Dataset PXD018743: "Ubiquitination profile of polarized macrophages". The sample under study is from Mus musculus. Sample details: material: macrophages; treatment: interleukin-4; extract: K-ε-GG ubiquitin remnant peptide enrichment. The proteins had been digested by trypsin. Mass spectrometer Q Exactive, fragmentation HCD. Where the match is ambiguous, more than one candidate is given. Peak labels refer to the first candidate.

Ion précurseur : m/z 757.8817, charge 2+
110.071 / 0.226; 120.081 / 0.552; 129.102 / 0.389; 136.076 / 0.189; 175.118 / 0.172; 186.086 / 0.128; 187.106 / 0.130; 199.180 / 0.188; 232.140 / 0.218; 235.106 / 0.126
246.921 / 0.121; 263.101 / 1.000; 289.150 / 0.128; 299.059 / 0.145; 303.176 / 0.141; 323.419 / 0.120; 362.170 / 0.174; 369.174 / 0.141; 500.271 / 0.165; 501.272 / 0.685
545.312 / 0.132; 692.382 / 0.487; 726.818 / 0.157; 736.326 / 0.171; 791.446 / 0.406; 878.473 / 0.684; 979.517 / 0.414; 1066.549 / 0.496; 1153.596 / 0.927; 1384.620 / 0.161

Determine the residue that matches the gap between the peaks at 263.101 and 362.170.
It works out to 99.069, which fits valine (V) (residue mass 99.068).

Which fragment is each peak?
175.118 [y_1 +R] | 303.176 [y_2 +Q] | 545.312 [y_3 +K(+114.04)] | 692.382 [y_4 +F] | 791.446 [y_5 +V] | 878.473 [y_6 +S] | 979.517 [y_7 +T] | 1066.549 [y_8 +S] | 1153.596 [y_9 +S] | 263.101 [b_2 +FD] | 362.170 [b_3 +V] | 235.106 [a_2] | 187.106 [VS internal] | 120.081 [imm(F)]

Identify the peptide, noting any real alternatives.
FDVSSTSVFK(+114.04)QR - 99%

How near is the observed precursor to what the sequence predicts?
With a calculated m/z of 757.8835, the error comes to -2.4 ppm.

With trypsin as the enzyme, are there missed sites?
No missed cleavages.